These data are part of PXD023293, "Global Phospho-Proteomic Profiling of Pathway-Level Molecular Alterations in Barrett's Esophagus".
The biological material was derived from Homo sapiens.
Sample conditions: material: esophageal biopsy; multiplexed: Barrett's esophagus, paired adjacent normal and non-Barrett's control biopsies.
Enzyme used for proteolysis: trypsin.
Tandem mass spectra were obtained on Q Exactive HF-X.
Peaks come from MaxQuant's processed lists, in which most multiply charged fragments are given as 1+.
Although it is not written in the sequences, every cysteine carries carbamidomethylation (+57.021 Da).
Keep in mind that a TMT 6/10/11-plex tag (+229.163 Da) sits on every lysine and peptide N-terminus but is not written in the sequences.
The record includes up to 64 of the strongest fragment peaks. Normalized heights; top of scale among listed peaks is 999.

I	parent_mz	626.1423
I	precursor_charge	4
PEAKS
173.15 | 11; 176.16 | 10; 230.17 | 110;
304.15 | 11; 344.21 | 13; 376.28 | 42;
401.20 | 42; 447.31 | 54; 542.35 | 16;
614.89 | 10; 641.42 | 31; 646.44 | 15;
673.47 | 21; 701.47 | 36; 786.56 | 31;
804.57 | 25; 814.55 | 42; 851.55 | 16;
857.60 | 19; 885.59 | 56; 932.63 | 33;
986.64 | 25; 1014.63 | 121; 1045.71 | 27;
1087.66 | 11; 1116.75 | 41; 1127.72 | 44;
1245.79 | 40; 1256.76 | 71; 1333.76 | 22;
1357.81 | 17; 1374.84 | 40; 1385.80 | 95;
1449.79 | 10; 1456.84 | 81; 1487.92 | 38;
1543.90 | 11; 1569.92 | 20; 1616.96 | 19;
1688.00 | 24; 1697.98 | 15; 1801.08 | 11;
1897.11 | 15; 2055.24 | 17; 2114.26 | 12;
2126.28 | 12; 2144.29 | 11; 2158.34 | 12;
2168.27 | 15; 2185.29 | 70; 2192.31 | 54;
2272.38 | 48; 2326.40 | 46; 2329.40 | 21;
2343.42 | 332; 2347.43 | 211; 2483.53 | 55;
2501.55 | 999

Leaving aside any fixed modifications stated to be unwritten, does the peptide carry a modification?
None to report.

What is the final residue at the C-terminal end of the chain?
Residue: lysine (K).

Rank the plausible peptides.
NKLAELEEALQKAK, 99%

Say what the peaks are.
prec	2501.55
b5	1014.63
tag ion	230.17
b8	1385.80
b9	1456.84
b7	1256.76
b4	885.59
y2	447.31
b6	1127.72
b3	814.55
y1	376.28
y6	1116.75
y8	1374.84
y7	1245.79
y9	1487.92
b2	701.47
y4	932.63
a3	786.56
y5	1045.71
y3	804.57
a5	986.64
y11	1688.00
a2	673.47
b10	1569.92
y10	1616.96
a4	857.60
b12	2055.24
y8-NH3	1357.81
b11	1697.98
b1	344.21
y13	2158.34
b13	2126.28
y12	1801.08
y7-NH3^2+	614.89

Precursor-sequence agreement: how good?
Compared with the calculated m/z (626.1423), the error amounts to 0.0 ppm.